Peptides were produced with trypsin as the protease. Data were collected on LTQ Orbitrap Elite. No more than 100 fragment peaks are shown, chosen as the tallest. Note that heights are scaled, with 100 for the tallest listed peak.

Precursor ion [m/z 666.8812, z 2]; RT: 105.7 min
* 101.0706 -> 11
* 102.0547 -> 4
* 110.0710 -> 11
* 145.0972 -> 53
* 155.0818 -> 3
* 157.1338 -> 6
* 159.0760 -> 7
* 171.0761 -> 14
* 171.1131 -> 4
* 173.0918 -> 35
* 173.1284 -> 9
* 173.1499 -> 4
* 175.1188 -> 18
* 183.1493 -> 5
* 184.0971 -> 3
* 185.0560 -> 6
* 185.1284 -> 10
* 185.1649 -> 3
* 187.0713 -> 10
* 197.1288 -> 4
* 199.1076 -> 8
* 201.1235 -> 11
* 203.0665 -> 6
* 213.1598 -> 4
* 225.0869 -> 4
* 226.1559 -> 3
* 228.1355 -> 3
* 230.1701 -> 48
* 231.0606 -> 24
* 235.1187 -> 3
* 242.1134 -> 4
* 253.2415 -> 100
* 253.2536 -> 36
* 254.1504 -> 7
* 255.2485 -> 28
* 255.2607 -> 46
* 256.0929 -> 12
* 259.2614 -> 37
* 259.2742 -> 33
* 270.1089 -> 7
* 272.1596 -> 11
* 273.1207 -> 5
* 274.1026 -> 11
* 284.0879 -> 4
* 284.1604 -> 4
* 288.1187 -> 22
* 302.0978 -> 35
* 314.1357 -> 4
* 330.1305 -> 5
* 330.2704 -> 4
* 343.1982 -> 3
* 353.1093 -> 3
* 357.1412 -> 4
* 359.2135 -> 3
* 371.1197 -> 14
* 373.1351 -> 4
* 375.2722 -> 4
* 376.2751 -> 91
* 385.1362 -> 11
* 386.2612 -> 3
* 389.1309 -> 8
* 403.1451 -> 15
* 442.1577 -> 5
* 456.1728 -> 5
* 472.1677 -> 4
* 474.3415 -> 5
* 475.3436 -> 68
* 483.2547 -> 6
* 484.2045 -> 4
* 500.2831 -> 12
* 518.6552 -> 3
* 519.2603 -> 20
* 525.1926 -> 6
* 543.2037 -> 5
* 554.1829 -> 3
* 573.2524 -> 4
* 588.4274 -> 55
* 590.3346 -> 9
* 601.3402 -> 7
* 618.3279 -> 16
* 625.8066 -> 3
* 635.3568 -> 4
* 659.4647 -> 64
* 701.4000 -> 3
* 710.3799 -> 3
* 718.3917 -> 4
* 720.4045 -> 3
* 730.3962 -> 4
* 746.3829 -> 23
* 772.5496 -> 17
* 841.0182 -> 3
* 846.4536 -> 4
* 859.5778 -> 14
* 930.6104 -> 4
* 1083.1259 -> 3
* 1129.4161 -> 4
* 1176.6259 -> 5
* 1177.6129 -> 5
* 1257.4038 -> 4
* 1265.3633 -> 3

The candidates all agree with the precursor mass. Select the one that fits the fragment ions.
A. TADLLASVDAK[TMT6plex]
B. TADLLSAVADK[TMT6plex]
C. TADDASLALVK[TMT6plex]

Answer: C
b and y ion matches: 3 for A, 3 for B and 10 for C.

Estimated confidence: confident
Ions assigned:
a2	145.0972
b2-H2O	155.0818
b2	173.0918
tag ion	230.1701
internal-ASL-H2O	254.1504
internal-DAS-H2O	256.0929
b3-H2O	270.1089
internal-ASL	272.1596
internal-DAS	274.1026
b3	288.1187
internal-ADD	302.0978
internal-ASLA	343.1982
internal-ADDA	373.1351
y1	376.2751
b4-H2O	385.1362
internal-DDAS	389.1309
b4	403.1451
b5-H2O	456.1728
y2	475.3436
b6-H2O	543.2037
y3	588.4274
y4	659.4647
y5	772.5496
y6	859.5778
y7	930.6104